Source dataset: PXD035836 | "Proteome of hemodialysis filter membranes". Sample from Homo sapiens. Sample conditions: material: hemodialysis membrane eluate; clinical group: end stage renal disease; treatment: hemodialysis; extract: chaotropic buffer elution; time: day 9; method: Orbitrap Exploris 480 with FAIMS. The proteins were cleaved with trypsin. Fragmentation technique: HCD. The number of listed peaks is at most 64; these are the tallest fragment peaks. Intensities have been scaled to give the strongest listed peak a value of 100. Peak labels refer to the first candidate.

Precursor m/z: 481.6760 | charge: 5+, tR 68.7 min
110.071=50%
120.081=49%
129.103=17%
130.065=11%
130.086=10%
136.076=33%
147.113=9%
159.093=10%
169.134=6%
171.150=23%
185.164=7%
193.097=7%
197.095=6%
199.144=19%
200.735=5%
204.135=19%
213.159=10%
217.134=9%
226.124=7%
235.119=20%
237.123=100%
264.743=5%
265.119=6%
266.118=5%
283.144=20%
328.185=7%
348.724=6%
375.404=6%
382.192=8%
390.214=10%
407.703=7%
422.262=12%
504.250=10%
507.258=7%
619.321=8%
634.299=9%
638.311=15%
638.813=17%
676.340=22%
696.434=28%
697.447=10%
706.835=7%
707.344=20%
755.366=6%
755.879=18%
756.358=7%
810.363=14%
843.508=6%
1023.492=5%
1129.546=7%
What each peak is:
imm(F)	120.081
y6	696.434
a2	171.150
b2	199.144
y1-H2O	129.103
y7++	422.262
b7++	390.214
y1-NH3	130.086
y1	147.113
b3	328.185
y6++	348.724
y7	843.508
Peptide: VVEPPEKDDQLVVLFPVQKPK (0.90)
Modifications: none; Monoisotopic mass: 2403.3413 Da; Error: +0.9 ppm; Explained intensity: 27%; Backbone bonds with an ion: 6 of 20; Organism: Homo sapiens; Precursor neutral mass: 2403.344 Da